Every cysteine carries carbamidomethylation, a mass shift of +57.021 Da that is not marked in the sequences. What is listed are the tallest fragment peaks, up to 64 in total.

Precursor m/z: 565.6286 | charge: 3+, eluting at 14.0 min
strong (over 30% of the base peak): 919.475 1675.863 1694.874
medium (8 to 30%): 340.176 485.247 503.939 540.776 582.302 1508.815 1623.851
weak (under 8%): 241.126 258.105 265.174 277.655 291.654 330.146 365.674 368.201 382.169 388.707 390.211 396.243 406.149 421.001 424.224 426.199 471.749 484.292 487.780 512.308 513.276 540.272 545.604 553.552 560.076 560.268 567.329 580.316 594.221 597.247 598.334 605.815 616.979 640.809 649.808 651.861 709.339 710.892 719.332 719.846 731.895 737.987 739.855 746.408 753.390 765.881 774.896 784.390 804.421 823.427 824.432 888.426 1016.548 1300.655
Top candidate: ADAARPPPPSHNSHLK
Chance of being right: 0.99
Other contenders: none
PTMs: none | Formula: C73H115N25O22 | Calculated mass: 1693.8649 Da | Error: -0.5 ppm | Share of listed intensity explained: 55% | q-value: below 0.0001 | From protein: Stalk-specific protein X (stpX, A0A0H3C927) | Protein positions: 81-96 | Measured neutral mass: 1693.864 Da
Explained peaks:
| m/z | ion |
|---|---|
| 484.292 | y4 |
| 598.334 | y5 +N |
| 368.201 | y6++ +H |
| 919.475 | y8 +PS |
| 605.815 | y11++ +PPP |
| 1508.815 | y14 +AAR |
| 1623.851 | y15 +D |
| 258.105 | b3 +ADA |
| 485.247 | b5 +AR |
| 582.302 | b6 +P |
| 291.654 | b6++ |
| 340.176 | b7++ +P |
| 388.707 | b8++ +P |
| 649.808 | b13++ |
| 774.896 | b15++ +HL |
| 580.316 | y5-H2O |
| 804.421 | y7-H2O |
| 746.408 | y14-NH3++ |
| 471.749 | b10-H2O++ |
| 540.272 | b11-H2O++ |
| 640.809 | b13-H2O++ |
| 709.339 | b14-H2O++ |
| 765.881 | b15-H2O++ |
| 1694.874 | precursor |

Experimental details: This sample is of Caulobacter vibrioides NA1000 origin. Conditions of this sample: strain: NA1000; material: whole cells. The peptides come from proteins digested with trypsin. Mass spectrometer used: timsTOF Pro.